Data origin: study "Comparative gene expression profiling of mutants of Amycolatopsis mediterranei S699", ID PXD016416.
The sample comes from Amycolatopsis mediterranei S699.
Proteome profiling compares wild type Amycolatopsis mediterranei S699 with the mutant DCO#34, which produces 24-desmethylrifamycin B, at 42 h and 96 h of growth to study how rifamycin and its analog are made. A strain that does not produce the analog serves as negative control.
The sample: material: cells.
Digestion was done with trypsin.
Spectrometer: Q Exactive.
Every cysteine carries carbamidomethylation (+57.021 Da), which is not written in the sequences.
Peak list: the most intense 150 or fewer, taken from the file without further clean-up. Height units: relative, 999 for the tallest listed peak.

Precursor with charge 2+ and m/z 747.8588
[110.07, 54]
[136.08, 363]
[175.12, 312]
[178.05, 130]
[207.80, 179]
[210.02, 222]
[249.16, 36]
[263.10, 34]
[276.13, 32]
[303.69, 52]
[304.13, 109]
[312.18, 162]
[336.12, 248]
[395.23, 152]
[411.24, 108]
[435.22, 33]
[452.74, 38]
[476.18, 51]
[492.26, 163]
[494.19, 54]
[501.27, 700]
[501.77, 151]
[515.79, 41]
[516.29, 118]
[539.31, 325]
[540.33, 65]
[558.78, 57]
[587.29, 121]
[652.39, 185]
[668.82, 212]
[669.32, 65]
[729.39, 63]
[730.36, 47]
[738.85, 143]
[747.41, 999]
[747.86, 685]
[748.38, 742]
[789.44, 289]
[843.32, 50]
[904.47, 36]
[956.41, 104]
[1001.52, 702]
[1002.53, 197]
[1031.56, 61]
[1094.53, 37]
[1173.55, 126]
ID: GTYGDPDHIQVHR
How sure: 0.99
Runners-up: nothing close
Modifications: none; Formula: C64H95N21O21; Matched intensity: 67%; Bonds covered: 11 of 12; Organism: Amycolatopsis mediterranei; Observed mass: 1493.703 Da; Residues whose order the peaks leave open: G1-T2
Fragment assignments:
m/z 175.12: y1
m/z 312.18: y2
m/z 411.24: y3
m/z 539.31: y4
m/z 652.39: y5
m/z 789.44: y6
m/z 395.23: y6++
m/z 904.47: y7
m/z 452.74: y7++
m/z 1001.52: y8
m/z 501.27: y8++
m/z 558.78: y9++
m/z 1173.55: y10
m/z 587.29: y10++
m/z 668.82: y11++
m/z 494.19: b5
m/z 843.32: b8
m/z 956.41: b9
m/z 492.26: y8-H2O++
m/z 304.13: b3-H2O
m/z 476.18: b5-H2O
m/z 738.85: p-H2O++
m/z 747.86: p++
m/z 336.12: int. YGD
m/z 110.07: immonium H
m/z 136.08: immonium Y
m/z 501.77: y8++ isotope
m/z 669.32: y11++ isotope
m/z 1002.53: y8 isotope